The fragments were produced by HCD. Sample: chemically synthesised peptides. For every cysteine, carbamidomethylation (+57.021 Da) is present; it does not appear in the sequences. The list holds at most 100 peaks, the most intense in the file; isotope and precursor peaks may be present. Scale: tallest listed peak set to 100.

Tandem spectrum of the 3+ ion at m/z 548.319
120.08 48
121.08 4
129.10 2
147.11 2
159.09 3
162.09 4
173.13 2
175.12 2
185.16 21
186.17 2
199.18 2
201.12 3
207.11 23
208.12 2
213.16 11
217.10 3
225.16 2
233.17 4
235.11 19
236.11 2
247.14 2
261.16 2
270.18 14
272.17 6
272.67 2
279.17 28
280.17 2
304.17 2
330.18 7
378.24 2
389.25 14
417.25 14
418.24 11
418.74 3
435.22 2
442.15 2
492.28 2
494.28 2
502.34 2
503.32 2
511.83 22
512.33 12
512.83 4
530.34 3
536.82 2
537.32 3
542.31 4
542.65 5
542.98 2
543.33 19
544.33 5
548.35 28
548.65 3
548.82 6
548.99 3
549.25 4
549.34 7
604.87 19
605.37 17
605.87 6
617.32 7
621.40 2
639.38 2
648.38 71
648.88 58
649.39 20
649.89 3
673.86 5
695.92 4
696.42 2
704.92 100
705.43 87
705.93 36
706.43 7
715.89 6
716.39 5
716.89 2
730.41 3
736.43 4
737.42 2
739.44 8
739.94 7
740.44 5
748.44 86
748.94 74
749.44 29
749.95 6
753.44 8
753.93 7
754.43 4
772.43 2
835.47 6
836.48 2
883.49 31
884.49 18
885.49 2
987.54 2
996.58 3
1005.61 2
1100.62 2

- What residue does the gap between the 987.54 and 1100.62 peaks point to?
  Delta = 113.08; match: leucine or isoleucine (L/I) (residue mass 113.08).

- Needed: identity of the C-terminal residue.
  That is arginine (R).

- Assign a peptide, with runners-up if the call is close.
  {"FSLSWPRLLPTGIR": "secure, 99%"}

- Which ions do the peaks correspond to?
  {"120.08": "imm. F", "121.08": "imm. F isotope", "159.09": "imm. W", "173.13": "internal SL-CO", "175.12": "y1", "201.12": "internal SL", "207.11": "a2", "208.12": "a2 isotope", "217.10": "b2-H2O", "235.11": "b2", "236.11": "b2 isotope", "272.17": "y5++", "272.67": "y5++ isotope", "330.18": "b3-H2O", "494.28": "b8++", "511.83": "y9++", "512.33": "y9++ isotope", "512.83": "y9++ 2nd isotope", "542.31": "p-H2O+++", "542.65": "p-NH3+++", "542.98": "p-NH3+++ isotope", "543.33": "y5", "544.33": "y5 isotope", "604.87": "y10++", "605.37": "y10++ isotope", "605.87": "y10++ 2nd isotope", "639.38": "y6-NH3", "648.38": "y11++", "648.88": "y11++ isotope", "649.39": "y11++ 2nd isotope", "649.89": "y11++ 3rd isotope", "695.92": "y12-H2O++", "696.42": "y12-H2O++ isotope", "704.92": "y12++", "705.43": "y12++ isotope", "705.93": "y12++ 2nd isotope", "706.43": "y12++ 3rd isotope", "739.44": "y13-H2O++", "739.94": "y13-H2O++ isotope", "740.44": "y13-H2O++ 2nd isotope", "748.44": "y13++", "748.94": "y13++ isotope", "749.44": "y13++ 2nd isotope", "749.95": "y13++ 3rd isotope", "987.54": "b8", "1005.61": "y9-NH3", "1100.62": "b9"}